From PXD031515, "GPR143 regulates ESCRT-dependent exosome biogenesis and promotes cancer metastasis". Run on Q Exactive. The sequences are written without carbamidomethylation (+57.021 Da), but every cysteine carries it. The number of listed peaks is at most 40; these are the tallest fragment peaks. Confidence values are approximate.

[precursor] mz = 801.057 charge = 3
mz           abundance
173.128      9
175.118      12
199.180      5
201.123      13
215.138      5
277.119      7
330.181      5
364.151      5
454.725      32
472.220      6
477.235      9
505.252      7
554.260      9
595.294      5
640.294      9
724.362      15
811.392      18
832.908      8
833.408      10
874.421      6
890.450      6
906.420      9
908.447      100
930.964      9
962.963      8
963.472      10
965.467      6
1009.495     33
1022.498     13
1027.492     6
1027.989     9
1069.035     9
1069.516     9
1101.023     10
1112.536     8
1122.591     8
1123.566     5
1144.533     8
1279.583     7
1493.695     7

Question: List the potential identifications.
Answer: ISFELM[Oxidation]REPCITPSGITYDR, 99%

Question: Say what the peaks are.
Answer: 173.128 a2; 175.118 y1; 201.123 b2; 215.138 int. IT; 277.119 int. FE; 330.181 b3-H2O; 364.151 int. SFE; 454.725 y8^2; 472.220 int. PCIT; 477.235 b4; 505.252 y9^2; 554.260 y4; 640.294 b10^2; 724.362 y6; 811.392 y7; 832.908 y14^2; 833.408 y14^2 13C; 874.421 y15-CH4SO^2; 890.450 y8-H2O; 906.420 y15^2; 908.447 y8; 930.964 y16-CH4SO^2; 962.963 y16^2; 963.472 y16^2 13C; 1009.495 y9; 1022.498 b8; 1027.492 y17^2; 1027.989 y17^2 13C; 1069.035 y18-CH4SO^2; 1101.023 y18^2; 1112.536 y19-CH4SO^2; 1122.591 y10; 1144.533 y19^2; 1279.583 b10; 1493.695 b12